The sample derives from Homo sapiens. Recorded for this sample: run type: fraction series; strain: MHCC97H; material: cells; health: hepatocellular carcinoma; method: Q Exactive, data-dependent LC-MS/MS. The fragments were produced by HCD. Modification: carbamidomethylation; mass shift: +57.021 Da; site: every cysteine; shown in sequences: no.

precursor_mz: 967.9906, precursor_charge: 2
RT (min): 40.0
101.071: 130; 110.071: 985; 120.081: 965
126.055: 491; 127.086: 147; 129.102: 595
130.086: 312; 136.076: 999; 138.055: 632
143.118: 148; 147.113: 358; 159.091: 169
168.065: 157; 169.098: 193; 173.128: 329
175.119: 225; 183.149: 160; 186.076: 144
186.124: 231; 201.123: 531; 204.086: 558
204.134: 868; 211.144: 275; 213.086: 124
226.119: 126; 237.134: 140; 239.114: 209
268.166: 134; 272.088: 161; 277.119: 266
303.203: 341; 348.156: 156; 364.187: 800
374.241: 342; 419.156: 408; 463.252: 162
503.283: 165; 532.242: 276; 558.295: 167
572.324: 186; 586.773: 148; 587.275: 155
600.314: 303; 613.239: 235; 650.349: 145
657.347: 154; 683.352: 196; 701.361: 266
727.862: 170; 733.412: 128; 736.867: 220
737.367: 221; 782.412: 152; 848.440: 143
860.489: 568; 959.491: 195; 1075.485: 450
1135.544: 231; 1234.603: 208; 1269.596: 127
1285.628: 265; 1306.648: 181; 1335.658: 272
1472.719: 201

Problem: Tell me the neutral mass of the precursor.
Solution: 1933.967 Da, where the mass equals 2 times (m/z − 1.00728).

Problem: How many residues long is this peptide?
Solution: 17 residues.

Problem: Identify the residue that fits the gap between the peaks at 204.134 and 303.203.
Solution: Measured gap 99.069 versus residue mass 99.068: a match to valine (V).

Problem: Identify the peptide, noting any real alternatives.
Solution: SIYVHTVCDPLFEAVGK
Estimated confidence: 99%

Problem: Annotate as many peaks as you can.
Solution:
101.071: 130 none; 110.071: 985 Imm-H; 120.081: 965 Imm-F
126.055: 491 none; 127.086: 147 none; 129.102: 595 y1-18
130.086: 312 y1-17; 136.076: 999 Imm-Y; 138.055: 632 none
143.118: 148 none; 147.113: 358 y1; 159.091: 169 none
168.065: 157 none; 169.098: 193 none; 173.128: 329 a2
175.119: 225 none; 183.149: 160 internal PL-28; 186.076: 144 none
186.124: 231 y2-18; 201.123: 531 b2; 204.086: 558 none
204.134: 868 y2; 211.144: 275 internal PL; 213.086: 124 internal DP
226.119: 126 none; 237.134: 140 internal VH; 239.114: 209 internal HT
268.166: 134 none; 272.088: 161 none; 277.119: 266 internal FE
303.203: 341 y3; 348.156: 156 internal FEA; 364.187: 800 b3
374.241: 342 y4; 419.156: 408 none; 463.252: 162 b4
503.283: 165 y5; 532.242: 276 none; 558.295: 167 internal PLFEA
572.324: 186 none; 586.773: 148 b10^2+; 587.275: 155 b10^2+ 13C
600.314: 303 b5; 613.239: 235 none; 650.349: 145 y6
657.347: 154 none; 683.352: 196 b6-18; 701.361: 266 b6
727.862: 170 y13-18^2+; 733.412: 128 none; 736.867: 220 y13^2+
737.367: 221 y13^2+ 13C; 782.412: 152 b7-18; 848.440: 143 none
860.489: 568 y8; 959.491: 195 none; 1075.485: 450 b9
1135.544: 231 y10; 1234.603: 208 y11; 1269.596: 127 none
1285.628: 265 b11; 1306.648: 181 none; 1335.658: 272 y12
1472.719: 201 y13

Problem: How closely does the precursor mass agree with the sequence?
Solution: Error in ppm: +3.0 (calculated m/z 967.9877).

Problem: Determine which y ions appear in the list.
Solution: y1, y2, y3, y4, y5, y6, y8, y10, y11, y12 and y13.

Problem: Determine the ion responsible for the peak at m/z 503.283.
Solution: At m/z 503.283: y5, corresponding to the last 5 residues (EAVGK), charge 1+.